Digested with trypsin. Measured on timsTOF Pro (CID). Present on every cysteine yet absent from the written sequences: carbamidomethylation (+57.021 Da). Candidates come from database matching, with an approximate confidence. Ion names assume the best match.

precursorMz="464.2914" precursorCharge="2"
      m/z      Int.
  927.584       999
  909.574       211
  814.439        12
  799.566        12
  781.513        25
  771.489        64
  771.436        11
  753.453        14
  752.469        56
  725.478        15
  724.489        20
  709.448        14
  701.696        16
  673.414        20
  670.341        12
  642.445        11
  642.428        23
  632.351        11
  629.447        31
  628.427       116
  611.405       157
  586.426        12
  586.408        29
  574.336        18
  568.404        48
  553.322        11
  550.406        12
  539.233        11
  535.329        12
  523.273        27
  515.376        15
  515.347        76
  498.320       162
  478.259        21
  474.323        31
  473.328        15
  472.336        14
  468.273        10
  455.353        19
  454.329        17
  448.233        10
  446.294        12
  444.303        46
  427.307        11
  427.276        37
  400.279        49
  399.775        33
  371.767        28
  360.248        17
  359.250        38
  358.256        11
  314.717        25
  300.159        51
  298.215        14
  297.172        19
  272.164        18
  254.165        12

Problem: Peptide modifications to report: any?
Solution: No, none.

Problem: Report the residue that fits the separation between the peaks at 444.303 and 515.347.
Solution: The residue matching the gap of 71.044 is alanine (A), residue mass 71.037.

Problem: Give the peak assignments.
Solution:
444.303 y3
515.347 y4
628.427 y5
314.717 y5++
399.775 y7++
300.159 b3
753.453 b7
427.276 y3-NH3
498.320 y4-NH3
611.405 y5-NH3
724.489 y6-NH3
781.513 y7-NH3
272.164 a3
298.215 int IIA

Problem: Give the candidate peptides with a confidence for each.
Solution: EGIIALRR, 95%

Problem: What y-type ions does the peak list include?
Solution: y3, y4, y5 and y7.